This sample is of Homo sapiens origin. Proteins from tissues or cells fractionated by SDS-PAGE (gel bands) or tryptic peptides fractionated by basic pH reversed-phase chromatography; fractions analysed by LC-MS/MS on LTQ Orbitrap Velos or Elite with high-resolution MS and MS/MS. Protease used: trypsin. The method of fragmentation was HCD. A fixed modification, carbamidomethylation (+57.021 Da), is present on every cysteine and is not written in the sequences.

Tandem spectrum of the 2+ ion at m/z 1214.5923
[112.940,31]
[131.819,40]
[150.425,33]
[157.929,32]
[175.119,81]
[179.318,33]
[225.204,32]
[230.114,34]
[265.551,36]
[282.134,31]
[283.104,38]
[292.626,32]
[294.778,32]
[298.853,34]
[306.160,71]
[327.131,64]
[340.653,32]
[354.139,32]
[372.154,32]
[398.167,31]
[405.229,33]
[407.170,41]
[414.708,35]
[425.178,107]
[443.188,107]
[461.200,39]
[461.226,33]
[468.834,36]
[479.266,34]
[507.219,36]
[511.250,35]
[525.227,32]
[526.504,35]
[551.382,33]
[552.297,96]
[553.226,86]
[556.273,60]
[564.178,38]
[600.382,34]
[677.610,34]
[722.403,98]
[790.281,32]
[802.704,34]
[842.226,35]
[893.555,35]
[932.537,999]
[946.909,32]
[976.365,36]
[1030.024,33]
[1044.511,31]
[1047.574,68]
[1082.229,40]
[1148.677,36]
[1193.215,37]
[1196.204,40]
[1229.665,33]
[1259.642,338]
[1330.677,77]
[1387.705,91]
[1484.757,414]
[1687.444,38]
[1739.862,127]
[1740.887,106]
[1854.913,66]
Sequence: GSSSAALN[Deamidated]GPTPGAPDDPIGLFVMR
Reliability: 0.99
Could also be: none
Formula: C105H166N28O36S; Precursor mass error: -1.6 ppm; Intensity explained: 60%; Bonds covered: 13 of 24; Taxon: Homo sapiens; Observed mass: 2427.170 Da; Residues whose order the peaks leave open: G1-A6, N8-T11, P15-D16, P18-I19, G20-L21
Assignments:
[112.940,31] none
[131.819,40] none
[150.425,33] none
[157.929,32] none
[175.119,81] y1
[179.318,33] none
[225.204,32] none
[230.114,34] SAA internal
[265.551,36] none
[282.134,31] none
[283.104,38] none
[292.626,32] none
[294.778,32] none
[298.853,34] none
[306.160,71] y2
[327.131,64] none
[340.653,32] none
[354.139,32] none
[372.154,32] b5-H2O
[398.167,31] none
[405.229,33] y3
[407.170,41] none
[414.708,35] none
[425.178,107] none
[443.188,107] b6-H2O
[461.200,39] b6
[461.226,33] none
[468.834,36] none
[479.266,34] none
[507.219,36] none
[511.250,35] none
[525.227,32] none
[526.504,35] none
[551.382,33] none
[552.297,96] y4
[553.226,86] PGAPDD internal
[556.273,60] b7-H2O
[564.178,38] none
[600.382,34] none
[677.610,34] none
[722.403,98] y6
[790.281,32] none
[802.704,34] none
[842.226,35] none
[893.555,35] none
[932.537,999] y8
[946.909,32] none
[976.365,36] none
[1030.024,33] none
[1044.511,31] none
[1047.574,68] y9
[1082.229,40] none
[1148.677,36] none
[1193.215,37] none
[1196.204,40] none
[1229.665,33] none
[1259.642,338] y11
[1330.677,77] y12
[1387.705,91] y13
[1484.757,414] y14
[1687.444,38] none
[1739.862,127] none
[1740.887,106] none
[1854.913,66] y18